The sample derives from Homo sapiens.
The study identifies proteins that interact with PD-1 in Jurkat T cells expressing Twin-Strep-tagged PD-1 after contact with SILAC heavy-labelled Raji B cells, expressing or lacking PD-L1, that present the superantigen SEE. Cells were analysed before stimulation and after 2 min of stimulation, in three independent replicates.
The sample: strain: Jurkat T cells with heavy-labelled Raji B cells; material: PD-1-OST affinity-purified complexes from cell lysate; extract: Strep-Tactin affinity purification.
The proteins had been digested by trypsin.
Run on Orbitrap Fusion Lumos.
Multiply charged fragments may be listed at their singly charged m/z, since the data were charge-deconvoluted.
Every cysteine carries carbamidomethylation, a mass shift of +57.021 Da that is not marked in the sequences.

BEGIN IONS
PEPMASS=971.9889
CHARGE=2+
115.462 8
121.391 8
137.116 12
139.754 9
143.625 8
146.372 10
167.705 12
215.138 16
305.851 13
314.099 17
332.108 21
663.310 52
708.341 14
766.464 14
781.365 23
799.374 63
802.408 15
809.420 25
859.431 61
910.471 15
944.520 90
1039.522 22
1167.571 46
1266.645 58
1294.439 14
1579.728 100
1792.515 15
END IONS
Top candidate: K(+8)LASQADSTEQVDDTILT (fairly high, 90%)
PTMs: a heavy SILAC label on K1; Molecular formula: C74[13C]6H135N19[15N]2O34; Theoretical neutral mass: 1941.9622 Da; Precursor error: +0.5 ppm; Intensity explained: 50%; Bond coverage: 6 of 17; Source protein: Stalled ribosome sensor GCN1 (GCN1, Q92616); Species: Homo sapiens; Stretches of unproven order: K1-S8, D13-T15, I16-T18
Marked peaks: [(215.14, "y2-H2O"), (314.10, "internal DDT-H2O"), (332.11, "internal DDT"), (799.37, "b15++"), (809.42, "b8"), (910.47, "b9"), (1039.52, "b10"), (1167.57, "b11"), (1266.65, "b12"), (1579.73, "b15-H2O")]